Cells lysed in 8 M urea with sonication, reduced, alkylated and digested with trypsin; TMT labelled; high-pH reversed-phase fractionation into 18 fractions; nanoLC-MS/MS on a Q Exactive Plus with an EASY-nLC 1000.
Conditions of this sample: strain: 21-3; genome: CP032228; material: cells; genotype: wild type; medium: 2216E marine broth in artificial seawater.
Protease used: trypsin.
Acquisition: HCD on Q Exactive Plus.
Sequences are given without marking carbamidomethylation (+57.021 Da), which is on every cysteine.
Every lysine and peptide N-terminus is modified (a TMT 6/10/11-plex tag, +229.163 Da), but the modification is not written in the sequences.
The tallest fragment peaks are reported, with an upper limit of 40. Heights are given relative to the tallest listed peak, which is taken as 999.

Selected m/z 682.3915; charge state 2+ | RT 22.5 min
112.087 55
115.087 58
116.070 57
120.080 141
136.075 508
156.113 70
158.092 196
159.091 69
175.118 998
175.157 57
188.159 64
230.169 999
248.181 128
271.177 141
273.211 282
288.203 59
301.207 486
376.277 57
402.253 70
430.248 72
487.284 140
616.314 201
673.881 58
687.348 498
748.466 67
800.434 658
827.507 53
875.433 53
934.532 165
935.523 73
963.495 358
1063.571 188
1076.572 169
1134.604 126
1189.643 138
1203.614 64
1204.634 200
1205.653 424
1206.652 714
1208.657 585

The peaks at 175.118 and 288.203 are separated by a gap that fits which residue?
The gap equals 113.085 and corresponds to leucine or isoleucine (L/I), which has a residue mass of 113.084.

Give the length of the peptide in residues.
It has 10 residues.

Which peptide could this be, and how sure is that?
AEGEAIYLIR [0.99]

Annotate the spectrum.
175.12 y1, 288.20 y2, 748.47 y6, 934.53 y8, 1063.57 y9, 301.21 b1, 430.25 b2, 616.31 b4, 687.35 b5, 800.43 b6, 963.50 b7, 1076.57 b8, 158.09 y1-NH3, 271.18 y2-NH3, 273.21 a1, 402.25 a2, 673.88 parent-NH3^2, 112.09 imm. R-NH3, 136.08 imm. Y, 230.17 tag ion

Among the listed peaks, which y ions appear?
y1, y2, y6, y8 and y9.